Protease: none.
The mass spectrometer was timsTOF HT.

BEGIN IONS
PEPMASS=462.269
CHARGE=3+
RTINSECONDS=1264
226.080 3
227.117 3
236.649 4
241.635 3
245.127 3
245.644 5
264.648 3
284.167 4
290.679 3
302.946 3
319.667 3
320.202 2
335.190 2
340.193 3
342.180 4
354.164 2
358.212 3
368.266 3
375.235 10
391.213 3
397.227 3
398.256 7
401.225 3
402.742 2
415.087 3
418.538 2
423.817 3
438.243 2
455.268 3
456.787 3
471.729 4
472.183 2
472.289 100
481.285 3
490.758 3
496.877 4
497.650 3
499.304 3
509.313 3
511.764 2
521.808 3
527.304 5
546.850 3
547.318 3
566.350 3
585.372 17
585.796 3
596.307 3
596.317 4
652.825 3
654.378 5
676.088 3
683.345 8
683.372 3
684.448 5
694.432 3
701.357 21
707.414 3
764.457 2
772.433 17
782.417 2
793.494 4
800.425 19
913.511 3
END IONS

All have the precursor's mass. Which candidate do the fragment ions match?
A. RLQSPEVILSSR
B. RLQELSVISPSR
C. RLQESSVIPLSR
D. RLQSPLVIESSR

The answer is C. Tally of matched b and y ions: 1 for A, 2 for B, 10 for C and 1 for D.

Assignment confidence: 0.99
Annotation:
mz,ion
236.649,y4 2+
245.127,y2-NH3
342.180,b6-H2O 2+
358.212,y3-NH3
375.235,y3
398.256,b3
455.268,y4-NH3
472.289,y4
527.304,b4
585.372,y5
596.317,b5-H2O
683.345,b6-H2O
684.448,y6
701.357,b6
772.433,a7
782.417,b7-H2O
800.425,b7
913.511,b8